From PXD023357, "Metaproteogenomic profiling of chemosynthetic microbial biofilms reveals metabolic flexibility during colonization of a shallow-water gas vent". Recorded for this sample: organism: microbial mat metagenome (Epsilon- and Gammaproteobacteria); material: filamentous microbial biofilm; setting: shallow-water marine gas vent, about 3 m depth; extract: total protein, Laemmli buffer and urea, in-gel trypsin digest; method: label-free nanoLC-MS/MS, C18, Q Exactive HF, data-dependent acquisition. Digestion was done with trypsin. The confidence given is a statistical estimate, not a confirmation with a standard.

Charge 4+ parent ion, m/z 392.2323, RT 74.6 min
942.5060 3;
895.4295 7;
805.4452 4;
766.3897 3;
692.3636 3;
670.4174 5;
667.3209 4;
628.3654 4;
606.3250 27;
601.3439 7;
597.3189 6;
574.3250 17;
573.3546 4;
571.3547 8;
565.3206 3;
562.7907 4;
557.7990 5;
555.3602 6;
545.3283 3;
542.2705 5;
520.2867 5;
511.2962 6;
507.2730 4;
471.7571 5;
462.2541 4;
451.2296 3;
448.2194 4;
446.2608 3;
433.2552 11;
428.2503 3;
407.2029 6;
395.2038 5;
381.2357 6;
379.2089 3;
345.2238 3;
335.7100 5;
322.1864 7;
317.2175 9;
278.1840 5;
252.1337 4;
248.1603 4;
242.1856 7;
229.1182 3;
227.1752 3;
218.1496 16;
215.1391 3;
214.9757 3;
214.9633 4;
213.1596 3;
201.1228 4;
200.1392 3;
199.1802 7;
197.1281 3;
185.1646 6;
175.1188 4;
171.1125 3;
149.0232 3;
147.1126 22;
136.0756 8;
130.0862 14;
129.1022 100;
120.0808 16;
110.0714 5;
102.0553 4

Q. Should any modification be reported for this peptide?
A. Yes; oxidation on M9.

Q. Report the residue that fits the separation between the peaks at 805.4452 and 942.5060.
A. Gap: 137.0608 | Match: histidine (H) | Residue mass: 137.0589

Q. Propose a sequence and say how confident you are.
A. ILKPTAHIM(ox)VEVAK
P(correct): 99%

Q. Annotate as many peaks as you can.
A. 102.0553 = immonium E, 110.0714 = immonium H, 129.1022 = y1-H2O, 130.0862 = y1-NH3, 147.1126 = y1, 199.1802 = a2, 200.1392 = y2-H2O, 201.1228 = y2-NH3, 218.1496 = y2, 227.1752 = b2, 317.2175 = y3, 322.1864 = int. AHI, 381.2357 = b7²⁺, 407.2029 = int. PTAH, 428.2503 = y4-H2O, 446.2608 = y4, 471.7571 = y8²⁺, 507.2730 = y9²⁺, 511.2962 = b9²⁺, 520.2867 = int. PTAHI, 545.3283 = y5, 557.7990 = y10²⁺, 574.3250 = y11-CH4SO²⁺, 597.3189 = y11-H2O²⁺, 606.3250 = y11²⁺, 628.3654 = y6-CH4SO, 667.3209 = int. PTAHIM(ox), 692.3636 = y6, 805.4452 = y7, 942.5060 = y8

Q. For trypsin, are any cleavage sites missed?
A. Zero missed sites.

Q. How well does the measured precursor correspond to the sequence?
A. The calculated m/z equals 392.2325; accordingly, the error equals -0.6 ppm.

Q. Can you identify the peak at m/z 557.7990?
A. m/z 557.7990 corresponds to y10²⁺, i.e. the last 10 residues (TAHIMVEVAK), charge 2+.

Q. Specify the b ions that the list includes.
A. b2, b7 and b9.